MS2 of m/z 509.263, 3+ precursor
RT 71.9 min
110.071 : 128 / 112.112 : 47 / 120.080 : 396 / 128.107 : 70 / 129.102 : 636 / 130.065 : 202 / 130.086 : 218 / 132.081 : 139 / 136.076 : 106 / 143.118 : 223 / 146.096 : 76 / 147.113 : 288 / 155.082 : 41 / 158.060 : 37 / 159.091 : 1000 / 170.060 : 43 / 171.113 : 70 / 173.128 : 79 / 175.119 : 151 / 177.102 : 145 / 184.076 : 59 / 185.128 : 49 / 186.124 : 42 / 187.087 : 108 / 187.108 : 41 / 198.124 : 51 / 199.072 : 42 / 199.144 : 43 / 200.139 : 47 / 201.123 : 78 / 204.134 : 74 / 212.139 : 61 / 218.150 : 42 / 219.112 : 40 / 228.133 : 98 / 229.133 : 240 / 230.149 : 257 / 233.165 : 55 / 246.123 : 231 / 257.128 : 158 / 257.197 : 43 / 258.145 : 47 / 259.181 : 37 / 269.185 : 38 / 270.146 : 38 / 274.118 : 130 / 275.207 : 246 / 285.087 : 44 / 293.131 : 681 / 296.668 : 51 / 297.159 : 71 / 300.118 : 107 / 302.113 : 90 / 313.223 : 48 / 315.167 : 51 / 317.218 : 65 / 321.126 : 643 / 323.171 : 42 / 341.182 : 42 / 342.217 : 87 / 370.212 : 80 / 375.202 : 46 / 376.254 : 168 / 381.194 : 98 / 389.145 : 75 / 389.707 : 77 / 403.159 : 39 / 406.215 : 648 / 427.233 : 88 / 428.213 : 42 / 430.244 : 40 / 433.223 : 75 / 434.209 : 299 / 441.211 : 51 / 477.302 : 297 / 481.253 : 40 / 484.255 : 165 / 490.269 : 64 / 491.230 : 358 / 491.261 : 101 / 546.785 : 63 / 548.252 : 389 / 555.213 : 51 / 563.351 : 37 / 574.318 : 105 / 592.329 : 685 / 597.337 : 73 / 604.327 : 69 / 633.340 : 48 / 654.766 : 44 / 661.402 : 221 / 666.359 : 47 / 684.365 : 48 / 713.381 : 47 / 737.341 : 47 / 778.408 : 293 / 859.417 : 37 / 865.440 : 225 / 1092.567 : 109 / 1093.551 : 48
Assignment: (+42.01)-MFIGGLSWDTTKK [confident]
Modifications: acetylation on the N-terminus
Molecular formula: C70H108N16O20S
Monoisotopic mass: 1524.7647 Da
Explained intensity: 69%
Organism: Homo sapiens
Measured neutral mass: 1524.767 Da
Order not fixed by the main ion series: M1-F2
Marked peaks: 120.080 [immonium F], 129.102 [y1-H2O], 130.086 [y1-NH3], 143.118 [int IG-CO], 147.113 [y1], 159.091 [immonium W], 171.113 [int IG], 173.128 [int LS-CO], 201.123 [int LS], 228.133 [int IGG], 230.149 [y4-H2O^2], 246.123 [int SW-CO], 257.197 [y2-H2O], 258.145 [int GLS], 274.118 [int SW], 275.207 [y2], 293.131 [a2], 296.668 [y5^2], 302.113 [int WD], 315.167 [int GGLS], 321.126 [b2], 375.202 [int FIGG], 376.254 [y3], 381.194 [y6-NH3^2], 389.145 [int SWD], 389.707 [y6^2], 403.159 [int WDT], 406.215 [a3], 433.223 [y7^2], 434.209 [b3], 477.302 [y4], 481.253 [y8-NH3^2], 491.230 [b4], 546.785 [y10^2], 548.252 [b5], 574.318 [y5-H2O], 592.329 [y5], 778.408 [y6], 865.440 [y7], 1092.567 [y10]

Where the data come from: Organism of origin: Homo sapiens. Conditions of this sample: clinical group: histologically normal; time: adult; material: B cells; extract: SDS-PAGE gel protein fractionation; method: gel fractionation, LTQ Orbitrap Elite; fraction: 15. The peptides result from digestion with trypsin. Fragmentation | HCD.